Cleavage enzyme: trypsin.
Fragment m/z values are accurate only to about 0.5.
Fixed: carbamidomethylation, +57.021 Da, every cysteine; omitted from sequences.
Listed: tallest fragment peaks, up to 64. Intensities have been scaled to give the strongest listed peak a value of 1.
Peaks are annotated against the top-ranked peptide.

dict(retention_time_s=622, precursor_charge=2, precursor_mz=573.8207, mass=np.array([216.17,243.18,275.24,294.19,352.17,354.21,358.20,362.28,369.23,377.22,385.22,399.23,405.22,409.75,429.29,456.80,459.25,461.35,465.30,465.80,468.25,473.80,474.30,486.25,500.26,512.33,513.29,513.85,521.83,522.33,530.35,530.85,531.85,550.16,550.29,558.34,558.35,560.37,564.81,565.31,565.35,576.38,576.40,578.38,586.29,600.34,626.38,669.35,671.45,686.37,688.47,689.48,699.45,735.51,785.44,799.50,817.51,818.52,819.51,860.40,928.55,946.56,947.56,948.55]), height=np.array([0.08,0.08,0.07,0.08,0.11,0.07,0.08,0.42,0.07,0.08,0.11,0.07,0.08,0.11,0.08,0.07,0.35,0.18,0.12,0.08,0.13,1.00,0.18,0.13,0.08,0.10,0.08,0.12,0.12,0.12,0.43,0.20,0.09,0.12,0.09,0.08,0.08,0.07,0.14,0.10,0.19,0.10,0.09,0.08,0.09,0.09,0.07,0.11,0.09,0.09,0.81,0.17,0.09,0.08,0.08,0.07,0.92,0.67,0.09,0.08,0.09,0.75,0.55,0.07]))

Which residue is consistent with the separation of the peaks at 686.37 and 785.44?
A gap of 99.07 fits valine (V), residue mass 99.07.

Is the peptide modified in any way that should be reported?
No reportable modification.

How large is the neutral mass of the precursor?
By the relation M = (m/z − 1.00728) × 2, M is 1145.627 Da.

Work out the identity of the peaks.
y(2) +KK 275.24, y(3) +S 362.28, y(4) +V 461.35, y(6) +LN 688.47, y(7) +E 817.51, y(8) +E 946.56, y(8)++ 473.80, y(9)++ +L 530.35, b(4) 459.25, b(6) +LN 686.37, b(7) +V 785.44, y(5)-NH3 558.35, y(6)-NH3 671.45, y(7)-H2O 799.50, y(8)-H2O 928.55, b(6)-NH3 669.35, p-H2O++ 564.81, y(6) isotope 689.48, y(8) isotope 947.56

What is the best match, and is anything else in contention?
SLEELNVSKK
Reliability: 0.99

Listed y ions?
y2, y3, y4, y6, y7, y8 and y9.